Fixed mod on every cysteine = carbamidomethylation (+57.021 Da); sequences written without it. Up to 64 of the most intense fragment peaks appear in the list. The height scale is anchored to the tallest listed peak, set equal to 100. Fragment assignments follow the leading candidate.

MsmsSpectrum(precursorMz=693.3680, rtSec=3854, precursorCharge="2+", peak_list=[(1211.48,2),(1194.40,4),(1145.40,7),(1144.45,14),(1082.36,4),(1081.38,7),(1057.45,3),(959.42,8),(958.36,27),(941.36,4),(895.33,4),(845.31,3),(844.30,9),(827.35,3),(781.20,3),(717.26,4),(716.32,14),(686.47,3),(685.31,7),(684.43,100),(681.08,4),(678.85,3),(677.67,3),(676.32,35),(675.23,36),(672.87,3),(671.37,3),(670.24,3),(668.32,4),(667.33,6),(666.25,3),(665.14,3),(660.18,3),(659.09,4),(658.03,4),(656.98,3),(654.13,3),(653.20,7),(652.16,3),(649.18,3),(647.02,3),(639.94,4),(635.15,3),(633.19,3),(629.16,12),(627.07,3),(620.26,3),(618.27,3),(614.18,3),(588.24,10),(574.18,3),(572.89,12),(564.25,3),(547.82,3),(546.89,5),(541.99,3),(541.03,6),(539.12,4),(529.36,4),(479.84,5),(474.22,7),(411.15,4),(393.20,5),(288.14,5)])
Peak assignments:
- 288.14: y2+
- 474.22: y3+
- 588.24: y4+
- 716.32: y5+
- 844.30: y6+
- 958.36: y7+
- 1057.45: y8+
- 1144.45: y9+
- 572.89: y9++
- 629.16: y10++
- 670.24: b6+
- 1211.48: b10+
- 827.35: y6-NH3+
- 941.36: y7-NH3+
- 411.15: b4-NH3+
- 653.20: b6-NH3+
- 895.33: b8-NH3+
- 1081.38: b9-NH3+
- 684.43: prec-H2O++
- 654.13: b6-NH3+ isotope
- 717.26: y5+ isotope
- 845.31: y6+ isotope
- 959.42: y7+ isotope
- 1082.36: b9-NH3+ isotope
- 1145.40: y9+ isotope
First choice: QLSVNQQNWLR (secure, 99%)
Elemental formula: C60H96N20O18
Calculated mass: 1384.7211 Da
Precursor error: +0.2 ppm
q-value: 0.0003
Source protein: Polyphosphate kinase (ppk, P0A7B2)
Residues the ladder does not order: none

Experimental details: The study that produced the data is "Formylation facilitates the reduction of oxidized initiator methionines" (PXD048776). Material from Escherichia coli was analysed. Sample details: method: C18 nanoLC, Orbitrap Fusion Lumos, positive mode, DDA CID. Proteolysis was carried out with trypsin. Note that fragmentation was by CID. Fragment m/z values are accurate only to about 0.5.